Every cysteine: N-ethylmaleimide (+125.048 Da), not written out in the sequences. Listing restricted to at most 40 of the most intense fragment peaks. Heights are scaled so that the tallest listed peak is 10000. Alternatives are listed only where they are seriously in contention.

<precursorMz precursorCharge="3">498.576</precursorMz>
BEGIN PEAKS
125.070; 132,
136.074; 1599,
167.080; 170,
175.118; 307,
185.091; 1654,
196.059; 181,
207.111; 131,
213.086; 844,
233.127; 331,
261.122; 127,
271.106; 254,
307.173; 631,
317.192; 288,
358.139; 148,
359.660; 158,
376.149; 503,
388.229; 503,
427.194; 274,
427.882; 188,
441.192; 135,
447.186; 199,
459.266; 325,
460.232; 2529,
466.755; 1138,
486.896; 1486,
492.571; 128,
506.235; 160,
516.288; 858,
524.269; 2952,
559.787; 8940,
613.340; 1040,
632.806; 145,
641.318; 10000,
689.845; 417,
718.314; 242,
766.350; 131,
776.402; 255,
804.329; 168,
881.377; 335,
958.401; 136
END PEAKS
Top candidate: DPYADRYPGAAAAR 0.99
Theoretical neutral mass: 1492.7059 Da; Explained intensity: 93%; Bonds covered: 12 of 13; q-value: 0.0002; Neutral mass: 1492.706 Da; Order not fixed by the main ion series: none
Fragment assignments: 175.118 is y1, 317.192 is y3, 388.229 is y4, 459.266 is y5, 516.288 is y6, 613.340 is y7, 307.173 is y7^2, 776.402 is y8, 466.755 is y9^2, 524.269 is y10^2, 559.787 is y11^2, 641.318 is y12^2, 427.882 is y12^3, 689.845 is y13^2, 460.232 is y13^3, 213.086 is b2, 376.149 is b3, 447.186 is b4, 718.314 is b6, 359.660 is b6^2, 881.377 is b7, 441.192 is b7^2, 632.806 is y12-NH3^2, 358.139 is b3-H2O, 185.091 is a2, 492.571 is prec-H2O^3, 233.127 is int PY-CO, 261.122 is int PY, 506.235 is int YADR, 766.350 is int PYADRY, 136.074 is Imm-Y

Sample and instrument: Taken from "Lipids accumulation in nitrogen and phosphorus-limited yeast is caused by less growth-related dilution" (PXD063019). Organisms in this study: Yarrowia lipolytica and Rhodotorula toruloides. Conditions of this sample: strain: IFO0880; material: cells; method: label-free data-dependent acquisition, Orbitrap Fusion Lumos. Proteolysis: trypsin. Spectra were acquired by HCD fragmentation.